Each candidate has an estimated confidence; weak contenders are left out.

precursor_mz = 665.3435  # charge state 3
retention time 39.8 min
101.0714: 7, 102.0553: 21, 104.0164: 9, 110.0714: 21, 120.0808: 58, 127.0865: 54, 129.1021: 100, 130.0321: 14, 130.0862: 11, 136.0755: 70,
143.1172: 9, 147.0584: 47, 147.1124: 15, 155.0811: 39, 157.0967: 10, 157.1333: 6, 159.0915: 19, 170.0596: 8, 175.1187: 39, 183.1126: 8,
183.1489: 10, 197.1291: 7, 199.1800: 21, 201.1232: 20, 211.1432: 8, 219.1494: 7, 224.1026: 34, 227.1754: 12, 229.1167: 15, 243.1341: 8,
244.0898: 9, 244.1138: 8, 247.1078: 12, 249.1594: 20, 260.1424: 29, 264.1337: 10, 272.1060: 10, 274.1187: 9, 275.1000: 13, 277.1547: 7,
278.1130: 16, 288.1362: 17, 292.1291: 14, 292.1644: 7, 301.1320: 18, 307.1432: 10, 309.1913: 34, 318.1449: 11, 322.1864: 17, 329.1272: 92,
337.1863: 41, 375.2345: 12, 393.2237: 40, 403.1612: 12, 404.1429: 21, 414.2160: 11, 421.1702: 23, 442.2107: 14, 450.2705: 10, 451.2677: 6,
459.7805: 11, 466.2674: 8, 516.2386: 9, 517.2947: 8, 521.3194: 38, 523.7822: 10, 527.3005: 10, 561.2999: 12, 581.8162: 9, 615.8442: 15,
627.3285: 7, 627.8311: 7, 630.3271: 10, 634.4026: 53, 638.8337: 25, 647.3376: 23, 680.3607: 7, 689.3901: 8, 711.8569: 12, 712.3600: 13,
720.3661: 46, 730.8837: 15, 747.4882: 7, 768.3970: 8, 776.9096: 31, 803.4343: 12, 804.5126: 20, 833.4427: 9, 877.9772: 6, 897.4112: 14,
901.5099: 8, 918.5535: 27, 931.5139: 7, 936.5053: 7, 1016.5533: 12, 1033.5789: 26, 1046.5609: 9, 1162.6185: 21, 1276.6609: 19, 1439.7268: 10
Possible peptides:
#1 GPC[+71.0371]IIYNEDNGIIKAFR, probability 0.90
Modifications: propionamide on C3
Elemental formula: C89H140N24O26S
Theoretical neutral mass: 1993.0091 Da
Bonds covered: 15 of 16
Protein: Large ribosomal subunit protein uL4 (RPL4, P36578)
Order not fixed by the main ion series: G1-P2
Identified fragments:
329.1272 → b3
136.0755 → Imm-Y
120.0808 → Imm-F
127.0865 → a2
634.4026 → y5
720.3661 → y12++
393.2237 → y3
155.0811 → b2
175.1187 → y1
521.3194 → y4
309.1913 → y5-NH3++
776.9096 → y13++
260.1424 → internal-C[+71.0371]I-CO
918.5535 → y8
1033.5789 → y9
638.8337 → y11++
102.0553 → Imm-E
199.1800 → internal-II-CO
1162.6185 → y10
249.1594 → internal-IY-CO
804.5126 → y7
1276.6609 → y11
301.1320 → a3
322.1864 → y2
288.1362 → internal-C[+71.0371]I
278.1130 → internal-YN
442.2107 → b4
712.3600 → y12-NH3++ M+1
227.1754 → internal-II
1016.5533 → y9-NH3
711.8569 → y12-NH3++
414.2160 → a4
459.7805 → y8++
1439.7268 → y12
272.1060 → internal-PC[+71.0371]
630.3271 → y11-NH3++
581.8162 → y10++
833.4427 → y14++
768.3970 → y13-NH3++
517.2947 → y9++
747.4882 → y6
277.1547 → internal-IY
451.2677 → y8-NH3++

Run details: Species of origin: Homo sapiens. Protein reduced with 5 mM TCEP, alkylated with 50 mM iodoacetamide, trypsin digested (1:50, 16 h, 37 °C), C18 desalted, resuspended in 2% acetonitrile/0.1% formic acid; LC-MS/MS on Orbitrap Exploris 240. Enzymatic digestion was performed using trypsin. The instrument was Orbitrap Exploris 240, and the fragmentation method was HCD.